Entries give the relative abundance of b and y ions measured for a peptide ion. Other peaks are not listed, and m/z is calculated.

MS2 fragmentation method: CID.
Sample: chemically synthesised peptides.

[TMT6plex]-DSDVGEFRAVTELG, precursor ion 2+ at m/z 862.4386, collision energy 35
345.197 13 b1
432.229 7 b2
547.256 90 b3
568.283 13 b8^2
589.319 3 y6
603.801 7 b9^2
646.325 10 b4
646.828 3 y12^2
653.335 17 b10^2
690.344 27 y13^2
703.346 20 b5
745.420 13 y7
768.381 100 b12^2
824.923 73 b13^2
832.389 67 b6
892.489 53 y8
979.457 7 b7
1078.553 13 y10
1177.621 87 y11
1292.648 3 y12
1305.664 3 b10
1379.680 20 y13

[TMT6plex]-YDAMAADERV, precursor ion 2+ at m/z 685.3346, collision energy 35
274.187 7 y2
393.234 3 b1
403.230 60 y3
508.260 22 b2
579.298 5 b3
589.294 1 y5
626.795 14 b9^2
660.331 2 y6
710.338 8 b4
781.375 8 b5
791.372 2 y7
852.412 6 b6
862.409 19 y8
967.439 100 b7
977.436 4 y9
1096.482 7 b8

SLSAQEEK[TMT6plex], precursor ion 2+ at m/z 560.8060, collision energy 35
201.123 11 b2
288.155 11 b3
359.193 11 b4
376.276 100 y1
381.713 16 y4^2
417.232 7 y5^2
460.748 86 y6^2
487.251 20 b5
505.318 95 y2
517.290 16 y7^2
616.294 16 b6
634.361 41 y3
745.336 30 b7
762.419 25 y4
833.457 18 y5
920.489 20 y6

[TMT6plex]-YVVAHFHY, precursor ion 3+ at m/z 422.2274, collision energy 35
182.081 21 y1
302.137 34 y4^2
319.140 8 y2
337.656 20 y5^2
387.190 8 y6^2
393.234 6 b1
400.237 17 b5^2
466.208 19 y3
473.771 20 b6^2
492.302 48 b2
542.300 100 b7^2
591.370 32 b3
603.267 22 y4
662.407 27 b4
674.305 24 y5
773.373 2 y6
799.466 4 b5
946.535 10 b6

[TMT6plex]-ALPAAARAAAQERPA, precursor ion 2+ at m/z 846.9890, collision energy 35
301.207 23 b1
343.209 10 y3
414.291 33 b2
472.251 3 y4
485.265 1 y9^2
511.344 2 b3
511.819 1 b9^2
547.338 3 b10^2
556.302 3 y11^2
582.381 7 b4
591.821 2 y12^2
600.310 7 y5
611.367 7 b11^2
640.347 8 y13^2
653.418 9 b5
671.347 11 y6
675.888 18 b12^2
696.889 12 y14^2
724.456 10 b6
742.384 19 y7
753.939 100 b13^2
802.465 61 b14^2
813.421 20 y8
880.557 8 b7
951.594 2 b8
969.522 2 y9
1022.631 3 b9
1040.560 2 y10
1093.668 8 b10
1111.597 3 y11
1182.634 1 y12
1221.727 5 b11
1279.687 7 y13
1350.769 19 b12

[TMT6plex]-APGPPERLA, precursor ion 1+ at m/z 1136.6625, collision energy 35
359.240 15 y3
398.260 2 b2
455.282 10 b3
552.334 3 b4
585.336 3 y5
682.388 33 y6
739.410 6 y7
778.430 39 b6
836.462 100 y8
934.531 71 b7
1047.615 70 b8

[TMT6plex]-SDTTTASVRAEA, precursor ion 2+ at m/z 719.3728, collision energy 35
317.202 5 b1
432.229 63 b2
446.236 5 y4
533.277 10 b3
545.304 5 y5
561.275 9 y11^2
574.809 56 b9^2
610.328 13 b10^2
632.336 11 y6
634.325 11 b4
674.849 100 b11^2
703.373 12 y7
735.372 9 b5
804.421 12 y8
806.409 19 b6
893.441 18 b7
905.469 13 y9
992.510 6 b8
1006.516 81 y10
1121.543 11 y11

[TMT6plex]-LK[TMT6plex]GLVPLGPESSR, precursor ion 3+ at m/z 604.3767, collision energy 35
343.254 2 b1
349.183 6 y3
350.760 3 b2^2
379.270 9 b3^2
421.722 25 y8^2
435.812 64 b4^2
471.256 16 y9^2
485.347 100 b5^2
533.873 2 b6^2
575.278 4 y5
590.415 8 b7^2
618.926 10 b8^2
632.300 13 y6
731.974 11 b10^2
734.938 4 y12^2
745.384 4 y7
775.490 2 b11^2
819.006 3 b12^2
842.437 49 y8
870.618 4 b4
941.505 6 y9
969.686 11 b5
1111.611 1 y11

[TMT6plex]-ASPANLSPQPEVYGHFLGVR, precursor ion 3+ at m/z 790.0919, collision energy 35
301.207 2 b1
331.209 5 y3
388.239 4 b2
393.224 3 y7^2
444.293 4 y4
474.756 3 y8^2
524.290 5 y9^2
556.329 7 b4
591.361 7 y5
637.338 47 y11^2
670.372 15 b5
701.367 2 y12^2
728.420 6 y6
749.894 100 y13^2
783.456 5 b6
785.442 2 y7
870.488 64 b7
889.457 8 b15^2
942.492 4 y17^2
948.505 19 y8
962.991 6 b16^2
991.018 4 y18^2
1019.533 9 b17^2
1034.534 3 y19^2
1047.573 11 y9
1095.600 20 b9
1097.578 13 b19^2
1176.616 2 y10
1273.669 33 y11
1420.763 3 b12
1498.780 7 y13
1585.812 1 y14

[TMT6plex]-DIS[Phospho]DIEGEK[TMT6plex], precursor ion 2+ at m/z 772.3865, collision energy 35
345.197 18 b1
376.276 65 y1
458.281 12 b2
543.750 6 y7^2
562.340 29 y3
625.280 12 b3
691.382 24 y4
740.307 100 b4
804.466 47 y5
853.391 6 b5
919.493 24 y6
982.433 12 b6
1168.497 12 b8
1199.576 6 y8

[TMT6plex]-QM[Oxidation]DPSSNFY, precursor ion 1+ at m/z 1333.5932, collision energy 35
505.264 4 b2
530.225 3 y4
620.291 100 b3
714.309 11 y6
804.376 5 b5
829.336 1 y7
891.408 7 b6
976.372 3 y8
1005.451 30 b7
1152.519 61 b8

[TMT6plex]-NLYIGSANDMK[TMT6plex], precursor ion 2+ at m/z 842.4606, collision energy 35
344.213 24 b1
376.276 48 y1
447.731 3 y6^2
457.297 32 b2
476.242 2 y7^2
507.316 100 y2
532.784 3 y8^2
620.361 65 b3
622.343 8 y3
670.858 8 y10^2
733.445 54 b4
736.386 20 y4
790.466 23 b5
807.423 11 y5
877.498 13 b6
894.455 13 y6
948.535 9 b7
951.477 82 y7
1062.578 7 b8
1064.561 42 y8
1177.605 74 b9
1227.624 40 y9
1308.646 24 b10
1340.708 12 y10